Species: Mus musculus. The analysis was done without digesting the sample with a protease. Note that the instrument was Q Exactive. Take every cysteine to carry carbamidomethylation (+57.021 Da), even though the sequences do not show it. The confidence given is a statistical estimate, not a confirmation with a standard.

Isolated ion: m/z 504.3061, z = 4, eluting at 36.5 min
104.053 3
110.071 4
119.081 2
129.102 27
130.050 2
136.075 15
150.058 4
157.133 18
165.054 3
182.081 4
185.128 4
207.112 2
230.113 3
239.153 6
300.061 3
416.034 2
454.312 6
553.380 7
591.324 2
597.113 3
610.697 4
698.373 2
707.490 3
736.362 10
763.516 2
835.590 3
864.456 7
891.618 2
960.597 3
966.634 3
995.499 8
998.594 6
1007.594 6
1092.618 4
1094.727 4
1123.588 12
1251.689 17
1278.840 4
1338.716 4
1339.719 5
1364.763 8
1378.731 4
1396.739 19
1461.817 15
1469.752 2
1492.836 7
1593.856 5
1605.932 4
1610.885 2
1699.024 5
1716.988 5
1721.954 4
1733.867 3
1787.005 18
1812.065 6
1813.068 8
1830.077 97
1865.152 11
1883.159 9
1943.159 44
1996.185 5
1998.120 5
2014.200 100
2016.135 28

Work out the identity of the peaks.
- 104.053: imm(M)
- 150.058: y1+
- 157.133: a2+
- 185.128: b2+
- 454.312: b4+
- 553.380: b5+
- 610.697: y15+++
- 736.362: y6+
- 763.516: b7+
- 864.456: y7+
- 891.618: b8+
- 995.499: y8+
- 1123.588: y9+
- 1251.689: y10+
- 1278.840: b11+
- 1364.763: y11+
- 1461.817: y12+
- 1716.988: y14+
- 1812.065: y15-H2O+
- 1813.068: y15-H2O+ isotope
- 1830.077: y15+
- 1865.152: b16+
- 1943.159: y16+
- 2014.200: prec+

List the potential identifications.
ALIRVPLKKMKSIRETM
Probability: 0.99

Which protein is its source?
Gastricsin (Pgc, Q9D7R7), residues 17 to 33.

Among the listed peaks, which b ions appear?
b2, b4, b5, b7, b8, b11 and b16.

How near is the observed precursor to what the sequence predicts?
Calculated m/z: 504.3061; error: -0.1 ppm.

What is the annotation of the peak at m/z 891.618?
The ion b8+ gives the peak at m/z 891.618; it corresponds to the first 8 residues (ALIRVPLK), charge 1+.